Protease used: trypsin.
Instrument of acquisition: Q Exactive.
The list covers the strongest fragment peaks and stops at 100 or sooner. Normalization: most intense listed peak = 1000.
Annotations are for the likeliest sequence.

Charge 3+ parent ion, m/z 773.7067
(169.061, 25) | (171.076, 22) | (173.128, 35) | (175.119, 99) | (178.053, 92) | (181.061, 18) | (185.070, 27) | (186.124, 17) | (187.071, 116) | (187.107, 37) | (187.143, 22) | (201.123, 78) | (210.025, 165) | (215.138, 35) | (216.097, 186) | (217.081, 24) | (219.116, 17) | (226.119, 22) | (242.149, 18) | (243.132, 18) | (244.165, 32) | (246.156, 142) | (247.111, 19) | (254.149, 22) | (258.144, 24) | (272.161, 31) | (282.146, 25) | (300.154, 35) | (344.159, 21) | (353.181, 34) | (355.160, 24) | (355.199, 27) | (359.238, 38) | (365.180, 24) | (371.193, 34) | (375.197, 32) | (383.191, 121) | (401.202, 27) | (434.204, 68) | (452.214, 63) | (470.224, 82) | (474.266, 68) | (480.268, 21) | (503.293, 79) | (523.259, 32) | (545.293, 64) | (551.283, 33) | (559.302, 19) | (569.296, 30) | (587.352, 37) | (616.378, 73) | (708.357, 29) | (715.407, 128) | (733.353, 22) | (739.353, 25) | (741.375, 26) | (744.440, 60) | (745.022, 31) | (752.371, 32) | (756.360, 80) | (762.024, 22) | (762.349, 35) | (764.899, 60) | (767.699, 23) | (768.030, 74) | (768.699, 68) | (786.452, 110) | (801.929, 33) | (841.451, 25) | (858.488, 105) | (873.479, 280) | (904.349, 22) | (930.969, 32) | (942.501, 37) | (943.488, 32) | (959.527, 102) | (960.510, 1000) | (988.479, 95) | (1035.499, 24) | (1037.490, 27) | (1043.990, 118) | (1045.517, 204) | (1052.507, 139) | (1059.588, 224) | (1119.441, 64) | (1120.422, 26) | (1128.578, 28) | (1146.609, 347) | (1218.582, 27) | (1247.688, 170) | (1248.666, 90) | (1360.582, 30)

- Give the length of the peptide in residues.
  Peptide length = 19 residues.

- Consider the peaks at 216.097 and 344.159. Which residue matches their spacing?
  A gap of 128.062 fits glutamine (Q), residue mass 128.059.

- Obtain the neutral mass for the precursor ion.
  Neutral mass: 2318.098 Da; formula: (m/z − 1.00728) × 3.

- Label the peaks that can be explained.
  175.119: y1 +R
246.156: y2 +A
375.197: y3 +E
503.293: y4 +K
616.378: y5 +L
744.440: y6 +Q
858.488: y7 +N
959.527: y8 +T
480.268: y8++
801.929: y13++
930.969: y15++ +EE
988.479: y16++ +D
1052.507: y17++ +Q
216.097: b2 +SQ
344.159: b3 +Q
1119.441: b9
1360.582: b11 +QL
1037.490: b17++
841.451: y7-NH3
942.501: y8-NH3
1043.990: y17-NH3++
767.699: parent-H2O+++
768.030: parent-NH3+++

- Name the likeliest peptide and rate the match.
  SQQDEERMDQLTNQLKEAR
Posterior probability: 99%
Lower-ranked matches: -

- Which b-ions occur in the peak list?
  b2, b3, b9, b11 and b17.

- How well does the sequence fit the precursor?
  The m/z should be 773.7046 in theory, so the error is +2.7 ppm.